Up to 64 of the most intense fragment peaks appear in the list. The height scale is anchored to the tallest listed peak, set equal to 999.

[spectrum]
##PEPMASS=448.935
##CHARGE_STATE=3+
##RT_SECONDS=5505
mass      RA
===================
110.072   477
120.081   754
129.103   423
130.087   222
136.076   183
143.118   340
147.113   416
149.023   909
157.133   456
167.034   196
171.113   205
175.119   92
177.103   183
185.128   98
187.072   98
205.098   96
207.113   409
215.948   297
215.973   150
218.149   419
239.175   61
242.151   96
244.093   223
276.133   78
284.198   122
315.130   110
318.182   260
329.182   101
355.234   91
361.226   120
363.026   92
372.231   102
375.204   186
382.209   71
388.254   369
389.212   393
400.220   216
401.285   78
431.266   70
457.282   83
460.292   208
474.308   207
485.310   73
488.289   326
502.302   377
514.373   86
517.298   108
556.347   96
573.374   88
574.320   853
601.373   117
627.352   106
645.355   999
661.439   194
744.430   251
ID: FGIIAVVAGEGLAK (prob. 0.99)
Chemical formula: C63H105N15O17
Calculated mass: 1343.7813 Da
Intensity explained: 61%
Bonds covered: 11 of 13
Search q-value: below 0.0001
Source protein: DAK2 domain-containing protein (IGS65_006665, A0AAX1K0X4)
Residues the ladder does not order: F1-G2, G11-L12
Fragment ions: 120.081 (imm F) | 129.103 (y1-H2O+) | 130.087 (y1-NH3+) | 143.118 (int. GI-CO) | 147.113 (y1+) | 157.133 (int. IA-CO) | 171.113 (int. GI) | 177.103 (a2+) | 185.128 (int. IA) | 187.072 (int. GE) | 205.098 (b2+) | 218.149 (y2+) | 242.151 (int. GLA) | 244.093 (int. GEG) | 284.198 (int. GII) | 315.130 (int. AGEG) | 318.182 (b3+) | 355.234 (int. GIIA) | 388.254 (y4+) | 431.266 (b4+) | 474.308 (a5+) | 502.302 (b5+) | 517.298 (y5+) | 573.374 (a6+) | 574.320 (y6+) | 601.373 (b6+) | 627.352 (y7-H2O+) | 645.355 (y7+) | 744.430 (y8+)

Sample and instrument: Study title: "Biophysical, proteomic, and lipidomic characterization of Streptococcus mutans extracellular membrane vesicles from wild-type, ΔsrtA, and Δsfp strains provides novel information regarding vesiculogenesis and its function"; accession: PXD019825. The sample comes from Streptococcus mutans serotype C. Proteolysis: trypsin. Recorded on Q Exactive HF.